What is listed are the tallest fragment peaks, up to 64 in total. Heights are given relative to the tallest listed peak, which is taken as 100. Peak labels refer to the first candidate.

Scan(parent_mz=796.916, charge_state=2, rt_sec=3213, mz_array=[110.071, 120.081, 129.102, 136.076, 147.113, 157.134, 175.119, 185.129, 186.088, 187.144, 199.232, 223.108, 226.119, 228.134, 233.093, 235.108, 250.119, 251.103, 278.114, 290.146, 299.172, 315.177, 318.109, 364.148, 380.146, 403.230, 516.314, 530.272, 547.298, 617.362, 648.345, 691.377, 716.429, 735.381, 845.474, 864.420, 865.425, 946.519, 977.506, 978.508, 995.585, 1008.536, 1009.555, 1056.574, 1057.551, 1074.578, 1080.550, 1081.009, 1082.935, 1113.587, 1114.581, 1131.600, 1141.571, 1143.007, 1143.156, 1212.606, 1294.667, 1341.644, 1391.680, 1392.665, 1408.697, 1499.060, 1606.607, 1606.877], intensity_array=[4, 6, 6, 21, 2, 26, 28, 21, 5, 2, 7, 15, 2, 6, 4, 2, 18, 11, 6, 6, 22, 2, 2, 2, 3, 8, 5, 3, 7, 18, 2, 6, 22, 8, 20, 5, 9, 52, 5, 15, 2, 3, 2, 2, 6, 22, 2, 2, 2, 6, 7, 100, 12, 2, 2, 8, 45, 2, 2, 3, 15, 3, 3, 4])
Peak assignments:
175.119  y1 +R
290.146  y2 +D
403.230  y3 +L
516.314  y4 +L
617.362  y5 +T
716.429  y6 +V
845.474  y7 +E
946.519  y8 +T
1074.578  y9 +Q
1131.600  y10 +G
1294.667  y11 +Y
1408.697  y12 +N
185.129  b2 +AL
299.172  b3 +N
1056.574  y9-H2O
1057.551  y9-NH3
1113.587  y10-H2O
1114.581  y10-NH3
1391.680  y12-NH3
157.134  a2
186.088  internal GQ
228.134  internal LN
250.119  internal NY-CO
278.114  internal NY
136.076  imm Y
ID: ALNYGQTEVTLLDR (99%)
Monoisotopic mass: 1591.8206 Da
Matched intensity: 73%
Cleavages seen: 12 of 13
Species: Schistosoma mansoni
Neutral mass: 1591.817 Da
Likely also present: SYEAYLESTPQFR, charge 2, m/z 795.88; its peaks: b2 251.103, b3 380.146, y4 547.298, y5 648.345, y6 735.381, y7 864.420, y8 977.506

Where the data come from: The sample derives from Schistosoma mansoni. Experimental condition: material: esophageal fragment; time: adult, 45 days after mouse infection. The enzyme used for digestion was trypsin.